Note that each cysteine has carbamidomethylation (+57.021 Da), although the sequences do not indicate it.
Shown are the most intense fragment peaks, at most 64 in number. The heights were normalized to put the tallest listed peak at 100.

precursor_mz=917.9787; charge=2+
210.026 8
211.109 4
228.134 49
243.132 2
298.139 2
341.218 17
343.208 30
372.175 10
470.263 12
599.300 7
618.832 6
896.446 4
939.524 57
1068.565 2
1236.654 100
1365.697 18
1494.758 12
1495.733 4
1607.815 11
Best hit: VQLEEPAEPGEITVPAR, highly likely
Modifications: none
Calculated mass: 1833.9472 Da
Mass error: -2.4 ppm
Matched intensity: 92%
Protein match: Beta sliding clamp (dnaN, P0A120)
Protein positions: 57-73
Taxon: Pseudomonas putida
Residues the ladder does not order: V1-Q2, P6-A7, P9-V14, P15-R17
Annotation: y(3)+ 343.208; y(9)+ 939.524; y(10)+ 1068.565; y(12)+ 1236.654; y(12)++ 618.832; y(13)+ 1365.697; y(15)+ 1607.815; b(2)+ 228.134; b(3)+ 341.218; b(4)+ 470.263; b(5)+ 599.300; b(2)-NH3+ 211.109; int(LE) 243.132; int(EPA) 298.139; int(LEE) 372.175

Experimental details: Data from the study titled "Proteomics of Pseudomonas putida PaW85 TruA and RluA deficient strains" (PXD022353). Sampled organism(s): Pseudomonas putida KT2440. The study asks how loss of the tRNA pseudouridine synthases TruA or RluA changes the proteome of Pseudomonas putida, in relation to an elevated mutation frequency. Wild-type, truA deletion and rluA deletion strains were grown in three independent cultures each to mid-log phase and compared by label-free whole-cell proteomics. The sample: strain: PaW85 (KT2440 isogenic); material: whole cells; genotype: wild type; medium: M9 glucose + casamino acids; time: mid-log phase. Protein digestion was performed with trypsin. Note that the instrument was LTQ Orbitrap XL.